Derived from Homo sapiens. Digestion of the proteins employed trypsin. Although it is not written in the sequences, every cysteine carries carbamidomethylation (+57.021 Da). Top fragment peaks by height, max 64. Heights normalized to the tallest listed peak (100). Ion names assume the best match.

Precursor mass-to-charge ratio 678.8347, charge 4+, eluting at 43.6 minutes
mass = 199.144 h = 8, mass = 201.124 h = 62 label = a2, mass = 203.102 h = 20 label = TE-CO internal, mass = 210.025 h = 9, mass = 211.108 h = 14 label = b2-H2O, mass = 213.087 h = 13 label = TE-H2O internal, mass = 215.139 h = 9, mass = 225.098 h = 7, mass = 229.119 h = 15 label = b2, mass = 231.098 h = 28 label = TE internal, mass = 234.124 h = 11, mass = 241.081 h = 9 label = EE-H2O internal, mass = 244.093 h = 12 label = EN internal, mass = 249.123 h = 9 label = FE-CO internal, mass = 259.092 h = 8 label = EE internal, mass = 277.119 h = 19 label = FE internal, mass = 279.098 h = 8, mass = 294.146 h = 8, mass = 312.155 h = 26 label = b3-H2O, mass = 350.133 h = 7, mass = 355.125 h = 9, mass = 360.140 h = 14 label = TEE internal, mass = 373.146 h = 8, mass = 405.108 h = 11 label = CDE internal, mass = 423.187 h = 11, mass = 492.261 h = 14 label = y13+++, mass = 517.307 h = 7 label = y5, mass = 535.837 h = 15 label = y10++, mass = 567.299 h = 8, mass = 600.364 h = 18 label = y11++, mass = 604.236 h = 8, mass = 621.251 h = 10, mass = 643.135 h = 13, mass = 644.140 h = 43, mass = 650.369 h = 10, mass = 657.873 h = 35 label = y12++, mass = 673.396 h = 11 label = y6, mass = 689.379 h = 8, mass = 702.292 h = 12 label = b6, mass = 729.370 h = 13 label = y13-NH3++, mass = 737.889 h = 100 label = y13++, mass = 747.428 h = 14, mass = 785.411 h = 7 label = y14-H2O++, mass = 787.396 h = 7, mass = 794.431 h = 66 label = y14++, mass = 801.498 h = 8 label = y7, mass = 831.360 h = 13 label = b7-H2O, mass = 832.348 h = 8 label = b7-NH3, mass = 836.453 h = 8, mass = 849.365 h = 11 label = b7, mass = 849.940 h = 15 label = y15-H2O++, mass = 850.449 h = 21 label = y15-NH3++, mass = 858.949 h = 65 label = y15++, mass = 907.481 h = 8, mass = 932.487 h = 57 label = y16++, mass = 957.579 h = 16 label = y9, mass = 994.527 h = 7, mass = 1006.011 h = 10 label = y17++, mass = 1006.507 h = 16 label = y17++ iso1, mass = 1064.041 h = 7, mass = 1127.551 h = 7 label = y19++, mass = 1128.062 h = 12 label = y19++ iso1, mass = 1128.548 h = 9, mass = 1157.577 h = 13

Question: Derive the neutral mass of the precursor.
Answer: 2711.310 Da; that is (m/z − 1.00728) times 4.

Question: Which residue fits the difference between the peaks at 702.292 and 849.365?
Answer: Measured gap 147.073 versus residue mass 147.068: a match to phenylalanine (F).

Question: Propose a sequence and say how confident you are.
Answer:
1) EVTEENFFEICDELGVKRPSSVK	0.99

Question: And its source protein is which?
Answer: Heterogeneous nuclear ribonucleoprotein L (HNRNPL, P14866), residues 511 to 533.

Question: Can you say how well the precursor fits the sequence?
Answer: The calculated m/z is 678.8351, so the error is -0.6 ppm.

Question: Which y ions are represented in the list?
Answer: y5, y6, y7, y9, y10, y11, y12, y13, y14, y15, y16, y17 and y19.